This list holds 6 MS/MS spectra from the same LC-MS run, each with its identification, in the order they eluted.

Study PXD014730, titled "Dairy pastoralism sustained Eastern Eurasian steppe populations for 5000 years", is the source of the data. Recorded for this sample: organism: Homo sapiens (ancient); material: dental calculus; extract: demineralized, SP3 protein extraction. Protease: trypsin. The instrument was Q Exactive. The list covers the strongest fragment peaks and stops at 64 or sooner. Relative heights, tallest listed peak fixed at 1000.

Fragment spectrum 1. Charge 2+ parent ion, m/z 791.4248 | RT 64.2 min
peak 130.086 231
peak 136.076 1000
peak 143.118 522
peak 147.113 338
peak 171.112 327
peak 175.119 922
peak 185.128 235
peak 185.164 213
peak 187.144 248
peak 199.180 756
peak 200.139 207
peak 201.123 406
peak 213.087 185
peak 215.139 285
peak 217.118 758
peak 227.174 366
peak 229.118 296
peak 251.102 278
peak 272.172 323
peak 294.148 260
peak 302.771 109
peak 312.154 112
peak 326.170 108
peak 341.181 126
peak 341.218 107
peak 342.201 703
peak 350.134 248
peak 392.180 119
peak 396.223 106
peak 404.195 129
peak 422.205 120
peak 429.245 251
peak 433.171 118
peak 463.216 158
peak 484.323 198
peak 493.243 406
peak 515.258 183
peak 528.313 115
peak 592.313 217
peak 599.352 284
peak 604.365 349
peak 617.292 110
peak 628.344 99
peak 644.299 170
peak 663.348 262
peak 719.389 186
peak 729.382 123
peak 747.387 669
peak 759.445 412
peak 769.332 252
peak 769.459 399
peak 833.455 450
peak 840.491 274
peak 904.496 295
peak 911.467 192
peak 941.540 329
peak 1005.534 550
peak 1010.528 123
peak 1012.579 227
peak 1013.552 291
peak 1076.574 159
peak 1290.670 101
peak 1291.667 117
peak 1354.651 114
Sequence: LLDYATAGLAVAQM[Oxidation]K at M+1
How sure: 99%
Also possible: none in contention
Bond coverage: 12 of 14; Neutral mass: 1580.835 Da (M+1 peak); Residues the ladder does not order: G8-L9
Peak assignments:
147.113 → y1
294.148 → y2
422.205 → y3
493.243 → y4
592.313 → y5
663.348 → y6
833.455 → y8
904.496 → y9
1005.534 → y10
1076.574 → y11
227.174 → b2
342.201 → b3
130.086 → y1-17
404.195 → y3-18
429.245 → y4-64
528.313 → y5-64
599.352 → y6-64
769.459 → y8-64
840.491 → y9-64
941.540 → y10-64
1012.579 → y11-64
1290.670 → y13-64
199.180 → a2
341.218 → internal GLAV
350.134 → internal DYA
392.180 → internal LDY
463.216 → internal LDYA
136.076 → Imm-Y
1291.667 → y13-64+i

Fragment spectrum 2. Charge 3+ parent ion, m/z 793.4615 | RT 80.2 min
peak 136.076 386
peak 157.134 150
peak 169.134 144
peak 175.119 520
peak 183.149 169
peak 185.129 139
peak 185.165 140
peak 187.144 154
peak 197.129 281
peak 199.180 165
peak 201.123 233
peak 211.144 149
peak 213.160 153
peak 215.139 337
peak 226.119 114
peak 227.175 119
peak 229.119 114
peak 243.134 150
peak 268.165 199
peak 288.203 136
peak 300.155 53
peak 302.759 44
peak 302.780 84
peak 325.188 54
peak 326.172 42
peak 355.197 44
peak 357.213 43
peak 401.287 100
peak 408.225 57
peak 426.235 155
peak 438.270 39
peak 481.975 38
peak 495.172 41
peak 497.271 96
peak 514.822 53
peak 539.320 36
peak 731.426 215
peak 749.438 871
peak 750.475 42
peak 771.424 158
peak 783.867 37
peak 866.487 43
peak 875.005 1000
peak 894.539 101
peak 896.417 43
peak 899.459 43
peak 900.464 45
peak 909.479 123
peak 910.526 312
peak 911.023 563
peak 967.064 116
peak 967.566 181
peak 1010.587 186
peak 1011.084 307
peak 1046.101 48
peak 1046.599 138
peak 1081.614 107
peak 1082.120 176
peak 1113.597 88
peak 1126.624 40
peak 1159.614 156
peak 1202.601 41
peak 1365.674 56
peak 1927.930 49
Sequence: ITAASLAPGATSATLRPPALDLIR at M+2
How sure: 90%
Also possible: none in contention
Bond coverage: 10 of 23; Neutral mass: 2377.363 Da (M+2 peak); Residues the ladder does not order: I1-T2, P8-R16, P17-D21
Peak assignments:
175.119 → y1
288.203 → y2
401.287 → y3
894.539 → y8
875.005 → y17^2
910.526 → y18^2
967.064 → y19^2
1010.587 → y20^2
1046.101 → y21^2
1081.614 → y22^2
215.139 → b2
357.213 → b4
866.487 → y17-17^2
197.129 → b2-18
268.165 → b3-18
426.235 → b5-18
539.320 → b6-18
187.144 → a2
226.119 → internal APG
300.155 → internal ALD
911.023 → y18^2+i
967.566 → y19^2+i
1011.084 → y20^2+i
1046.599 → y21^2+i
1082.120 → y22^2+i

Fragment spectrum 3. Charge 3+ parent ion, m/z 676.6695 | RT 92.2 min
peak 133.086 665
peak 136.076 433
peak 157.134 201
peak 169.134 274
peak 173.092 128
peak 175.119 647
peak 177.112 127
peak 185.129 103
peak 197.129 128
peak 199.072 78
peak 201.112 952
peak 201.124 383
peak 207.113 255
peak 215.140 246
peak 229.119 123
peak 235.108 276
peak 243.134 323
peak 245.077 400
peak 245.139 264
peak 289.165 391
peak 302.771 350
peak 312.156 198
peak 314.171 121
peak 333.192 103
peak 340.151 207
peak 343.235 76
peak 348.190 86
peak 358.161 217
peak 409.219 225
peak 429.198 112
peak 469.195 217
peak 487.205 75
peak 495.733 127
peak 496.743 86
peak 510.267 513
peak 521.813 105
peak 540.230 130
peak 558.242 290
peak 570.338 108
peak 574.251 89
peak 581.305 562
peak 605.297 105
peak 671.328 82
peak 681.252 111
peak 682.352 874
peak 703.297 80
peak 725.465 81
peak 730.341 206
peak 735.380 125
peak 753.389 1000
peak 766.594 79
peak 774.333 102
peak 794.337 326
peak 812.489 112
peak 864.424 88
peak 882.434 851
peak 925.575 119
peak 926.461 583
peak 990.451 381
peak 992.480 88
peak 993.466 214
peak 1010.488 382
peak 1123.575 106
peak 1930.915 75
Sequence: EN[Deamidated]LEAISFLQEATATAYR
How sure: 98%
Also possible: none in contention
Bond coverage: 14 of 17; Neutral mass: 2026.987 Da; Residues the ladder does not order: E1-N2, S7-F8, A16-Y17
Peak assignments:
175.119 → y1
409.219 → y3
510.267 → y4
581.305 → y5
682.352 → y6
753.389 → y7
882.434 → y8
1010.488 → y9
1123.575 → y10
245.077 → b2
358.161 → b3
487.205 → b4
558.242 → b5
671.328 → b6
735.380 → y7-18
864.424 → y8-18
992.480 → y9-18
993.466 → y9-17
496.743 → y9-18^2
340.151 → b3-18
469.195 → b4-18
540.230 → b5-18
157.134 → internal AI-28
173.092 → internal AT
185.129 → internal AI
201.124 → internal IS
207.113 → internal SF-28
215.140 → internal LE-28
229.119 → internal N[Deamidated]L
235.108 → internal SF
243.134 → internal LE
314.171 → internal LEA
348.190 → internal ISF
429.198 → internal N[Deamidated]LEA
136.076 → Imm-Y

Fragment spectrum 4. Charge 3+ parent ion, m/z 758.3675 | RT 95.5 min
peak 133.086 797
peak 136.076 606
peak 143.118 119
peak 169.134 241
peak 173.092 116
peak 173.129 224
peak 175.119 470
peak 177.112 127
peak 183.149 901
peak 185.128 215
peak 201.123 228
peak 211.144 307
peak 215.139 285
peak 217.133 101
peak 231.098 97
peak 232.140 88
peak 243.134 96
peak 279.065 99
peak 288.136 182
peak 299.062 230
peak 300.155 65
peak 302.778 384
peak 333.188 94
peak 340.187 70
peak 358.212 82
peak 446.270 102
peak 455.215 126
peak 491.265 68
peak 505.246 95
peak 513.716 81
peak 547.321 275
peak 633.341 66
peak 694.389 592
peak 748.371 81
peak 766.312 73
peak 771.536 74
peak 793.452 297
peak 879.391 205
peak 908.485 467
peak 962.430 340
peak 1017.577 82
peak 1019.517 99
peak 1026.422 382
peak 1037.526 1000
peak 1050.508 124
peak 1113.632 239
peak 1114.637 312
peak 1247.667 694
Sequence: DM[Dioxidation]DKPFLM[Oxidation]PIEDVFTITGR
How sure: 85%
Also possible: none in contention
Bond coverage: 13 of 18; Neutral mass: 2272.081 Da; Residues the ladder does not order: D1-M2, D3-F6, P9-I10
Peak assignments:
175.119 → y1
232.140 → y2
333.188 → y3
446.270 → y4
547.321 → y5
694.389 → y6
793.452 → y7
908.485 → y8
1037.526 → y9
1247.667 → y11
279.065 → b2
766.312 → b6
879.391 → b7
1026.422 → b8
513.716 → b8^2
1019.517 → y9-18
962.430 → b8-64
183.149 → internal PI-28
211.144 → internal PI
215.139 → internal TI
243.134 → internal IE
340.187 → internal PIE
358.212 → internal PFL
455.215 → internal PIED
505.246 → internal PFLM[Oxidation]

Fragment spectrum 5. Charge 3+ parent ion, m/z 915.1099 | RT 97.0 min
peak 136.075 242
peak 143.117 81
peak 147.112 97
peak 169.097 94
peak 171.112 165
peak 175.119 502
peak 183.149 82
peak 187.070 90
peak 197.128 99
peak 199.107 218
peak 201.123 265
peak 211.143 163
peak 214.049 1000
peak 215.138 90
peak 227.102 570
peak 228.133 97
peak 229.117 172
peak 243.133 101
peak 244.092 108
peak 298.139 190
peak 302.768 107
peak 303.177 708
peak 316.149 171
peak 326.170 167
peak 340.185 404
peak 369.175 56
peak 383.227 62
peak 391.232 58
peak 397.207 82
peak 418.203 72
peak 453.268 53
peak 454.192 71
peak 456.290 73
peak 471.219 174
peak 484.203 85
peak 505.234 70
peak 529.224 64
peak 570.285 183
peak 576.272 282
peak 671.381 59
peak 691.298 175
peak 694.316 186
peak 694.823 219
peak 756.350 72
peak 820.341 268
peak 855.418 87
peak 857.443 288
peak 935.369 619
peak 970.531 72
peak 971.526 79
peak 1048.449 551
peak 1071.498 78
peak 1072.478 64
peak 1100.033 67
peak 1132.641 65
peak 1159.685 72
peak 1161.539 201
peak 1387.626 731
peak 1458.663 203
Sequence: GVQDAVDAVTDVIAPELIDEDASDQR at M+2
How sure: 99%
Also possible: none in contention
Bond coverage: 17 of 25; Neutral mass: 2742.308 Da (M+2 peak); Residues the ladder does not order: G1-A5, D7-A8, T10-D11, V12-I13, P15-E16
Peak assignments:
175.119 → y1
303.177 → y2
418.203 → y3
505.234 → y4
576.272 → y5
691.298 → y6
820.341 → y7
935.369 → y8
1048.449 → y9
1161.539 → y10
1387.626 → y12
694.316 → y12^2
1458.663 → y13
471.219 → b5
570.285 → b6
756.350 → b8
855.418 → b9
1071.498 → b11
454.192 → b5-17
143.117 → internal AV-28
169.097 → internal AP
171.112 → internal AV
187.070 → internal DA
199.107 → internal PE-28
201.123 → internal VT
215.138 → internal EL-28
227.102 → internal PE
228.133 → internal VQ
229.117 → internal ID
243.133 → internal EL
244.092 → internal QD
298.139 → internal APE
316.149 → internal VTD
340.185 → internal PEL
453.268 → internal PELI
694.823 → y12^2+i

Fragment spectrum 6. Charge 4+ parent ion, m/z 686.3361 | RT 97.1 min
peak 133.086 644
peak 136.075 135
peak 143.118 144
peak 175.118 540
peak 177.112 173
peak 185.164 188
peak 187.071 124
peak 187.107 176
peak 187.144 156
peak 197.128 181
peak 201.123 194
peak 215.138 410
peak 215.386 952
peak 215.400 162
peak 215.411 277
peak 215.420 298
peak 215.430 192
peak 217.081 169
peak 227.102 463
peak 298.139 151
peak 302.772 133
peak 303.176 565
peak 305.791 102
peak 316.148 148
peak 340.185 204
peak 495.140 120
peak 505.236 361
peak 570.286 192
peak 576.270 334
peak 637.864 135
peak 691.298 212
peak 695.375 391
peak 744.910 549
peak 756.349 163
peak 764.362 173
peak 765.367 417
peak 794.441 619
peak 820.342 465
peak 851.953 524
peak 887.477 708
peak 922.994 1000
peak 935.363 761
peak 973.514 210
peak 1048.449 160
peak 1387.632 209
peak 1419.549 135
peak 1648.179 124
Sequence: GVQDAVDAVTDVIAPELIDEDASDQR at M+1
How sure: 90%
Also possible: none in contention
Bond coverage: 11 of 25; Neutral mass: 2741.315 Da (M+1 peak); Residues the ladder does not order: G1-V6, D7-A8, V9-A14, P15-L17, S23-D24
Peak assignments:
175.118 → y1
303.176 → y2
505.236 → y4
576.270 → y5
691.298 → y6
820.342 → y7
935.363 → y8
1048.449 → y9
1387.632 → y12
570.286 → b6
756.349 → b8
298.139 → internal APE
316.148 → internal VTD
340.185 → internal PEL